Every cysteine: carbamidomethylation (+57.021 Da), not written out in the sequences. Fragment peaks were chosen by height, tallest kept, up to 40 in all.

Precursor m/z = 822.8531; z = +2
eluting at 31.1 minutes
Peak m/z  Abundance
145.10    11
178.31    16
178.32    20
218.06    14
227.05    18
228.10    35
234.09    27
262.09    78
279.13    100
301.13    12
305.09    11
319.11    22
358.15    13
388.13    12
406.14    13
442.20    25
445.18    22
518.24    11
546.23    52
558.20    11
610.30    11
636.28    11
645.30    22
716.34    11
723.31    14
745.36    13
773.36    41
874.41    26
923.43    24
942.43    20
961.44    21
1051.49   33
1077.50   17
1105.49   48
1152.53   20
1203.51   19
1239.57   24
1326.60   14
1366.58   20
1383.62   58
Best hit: TCGSSTGAVTSGHYPY [firm, 99%]
Bonds covered: 10 of 15
Taxon: Homo sapiens
Stretches of unproven order: T1-C2, G7-A8, V9-T10, G12-H13, P15-Y16
Peak assignments: 218.06: int(CG) | 234.09: a2 | 262.09: b2 | 279.13: y2 | 301.13: int(HY) | 305.09: int(CGS) | 319.11: b3 | 358.15: int(GHY) | 388.13: b4-H2O | 406.14: b4 | 442.20: y3 | 445.18: int(SGHY) | 636.28: y5 | 723.31: y6 | 923.43: y8 | 1051.49: y10 | 1152.53: y11 | 1203.51: b13 | 1239.57: y12 | 1326.60: y13 | 1366.58: b14 | 1383.62: y14

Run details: Biological source: Homo sapiens. Sample details: method: Orbitrap Fusion Lumos, chymotrypsin digest, EThcD. Protein digestion was performed with chymotrypsin. The experiment used HCD for fragmentation.